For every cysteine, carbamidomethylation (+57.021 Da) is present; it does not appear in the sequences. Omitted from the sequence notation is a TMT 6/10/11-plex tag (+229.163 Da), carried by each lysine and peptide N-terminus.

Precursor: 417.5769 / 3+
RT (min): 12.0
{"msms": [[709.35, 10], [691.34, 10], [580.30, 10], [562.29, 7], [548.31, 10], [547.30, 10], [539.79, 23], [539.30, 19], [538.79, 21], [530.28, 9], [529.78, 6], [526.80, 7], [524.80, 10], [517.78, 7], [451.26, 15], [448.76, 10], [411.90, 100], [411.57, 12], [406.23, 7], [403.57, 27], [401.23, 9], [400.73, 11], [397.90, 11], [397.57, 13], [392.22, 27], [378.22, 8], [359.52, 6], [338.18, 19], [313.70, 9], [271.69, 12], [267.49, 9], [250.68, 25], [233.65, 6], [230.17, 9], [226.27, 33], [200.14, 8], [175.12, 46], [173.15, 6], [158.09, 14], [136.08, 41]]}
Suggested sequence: RREELYR, very high
Modifications: only the fixed ones | Molecular formula: C51[13C]4H92N17[15N]O15 | Intensity explained: 54% | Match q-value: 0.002 | Source protein: Nuclear receptor coactivator 5 (NCOA5, Q9HCD5) | Position in protein: 176-182 | Species: Homo sapiens | Stretches of unproven order: R1-R2
Fragment ions: y1 175.12, y2 338.18, y3 451.26, y4 580.30, y5 709.35, b2++ 271.69, b4++ 400.73, y1-NH3 158.09, y4-H2O 562.29, y5-H2O 691.34, b4-NH3++ 392.22, b5-NH3++ 448.76, parent-H2O+++ 411.57, parent-NH3+++ 411.90, Y immonium 136.08, cleaved tag 230.17

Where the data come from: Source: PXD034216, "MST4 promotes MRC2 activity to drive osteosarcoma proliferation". This sample is of Homo sapiens origin. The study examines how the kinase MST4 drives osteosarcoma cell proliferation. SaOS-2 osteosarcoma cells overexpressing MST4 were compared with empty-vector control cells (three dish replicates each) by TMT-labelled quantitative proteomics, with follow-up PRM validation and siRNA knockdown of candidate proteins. The proteins underwent trypsin digestion. The peptide ions were fragmented by HCD; the mass spectrometer was Orbitrap Fusion.